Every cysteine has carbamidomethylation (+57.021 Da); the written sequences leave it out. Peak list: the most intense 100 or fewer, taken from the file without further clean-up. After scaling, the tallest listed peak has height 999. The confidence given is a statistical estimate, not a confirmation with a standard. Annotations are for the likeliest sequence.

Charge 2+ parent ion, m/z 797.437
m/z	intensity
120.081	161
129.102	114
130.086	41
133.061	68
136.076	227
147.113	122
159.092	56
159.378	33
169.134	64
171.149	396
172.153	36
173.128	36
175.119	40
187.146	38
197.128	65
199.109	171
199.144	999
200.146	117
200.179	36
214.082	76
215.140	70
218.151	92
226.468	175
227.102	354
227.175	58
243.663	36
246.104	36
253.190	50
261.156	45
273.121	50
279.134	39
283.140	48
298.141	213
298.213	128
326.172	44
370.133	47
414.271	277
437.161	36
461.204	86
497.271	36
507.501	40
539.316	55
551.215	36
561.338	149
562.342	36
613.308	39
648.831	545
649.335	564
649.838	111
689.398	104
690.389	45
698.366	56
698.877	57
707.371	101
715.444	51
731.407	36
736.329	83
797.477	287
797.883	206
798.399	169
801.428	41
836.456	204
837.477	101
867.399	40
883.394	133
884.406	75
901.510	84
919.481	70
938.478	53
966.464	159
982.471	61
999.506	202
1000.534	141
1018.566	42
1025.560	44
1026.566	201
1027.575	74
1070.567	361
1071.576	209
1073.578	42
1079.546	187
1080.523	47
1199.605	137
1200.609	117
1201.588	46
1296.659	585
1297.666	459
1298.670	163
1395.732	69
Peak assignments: y1+ +K 147.113; y2+ +A 218.151; y4+ +PV 414.271; y5+ +F 561.338; y6+ +Q 689.398; y7+ +F 836.456; y9+ +AY 1070.567; y10+ +E 1199.605; y11+ +P 1296.659; y11++ 648.831; y12+ +V 1395.732; y12++ 698.366; b2+ +VV 199.144; b3+ +V 298.213; y1-H2O+ 129.102; y1-NH3+ 130.086; a2+ 171.149; VP-CO internal 169.134; VP internal 197.128; PE-CO internal 199.109; PE internal 227.102; PEA internal 298.141; VPE internal 326.172; PEAY internal 461.204; PEAYFQ internal 736.329; imm F 120.081; imm Y 136.076; a2+ isotope 172.153; b2+ isotope 200.146; y5+ isotope 562.342; y11++ isotope 649.335; y11++ 2nd isotope 649.838; y9+ isotope 1071.576; y10+ isotope 1200.609; y11+ isotope 1297.666; y11+ 2nd isotope 1298.670
Best hit: VVVPEAYFQFPVAK
Reliability: high, 99%
Theoretical neutral mass: 1592.8603 Da
Matched intensity: 65%
Bonds covered: 10 of 13
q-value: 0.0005
Measured neutral mass: 1592.859 Da
Residues the ladder does not order: A6-Y7, P11-V12

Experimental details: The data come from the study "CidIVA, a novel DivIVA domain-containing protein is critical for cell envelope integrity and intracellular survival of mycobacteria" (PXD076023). Sample details: organism: Mycobacterium smegmatis; material: cell lysate immunoprecipitate; treatment: anti-FLAG pull-down; time: 12 h growth. Proteolysis was carried out with trypsin. Spectra from orbitrap, fragmentation method HCD.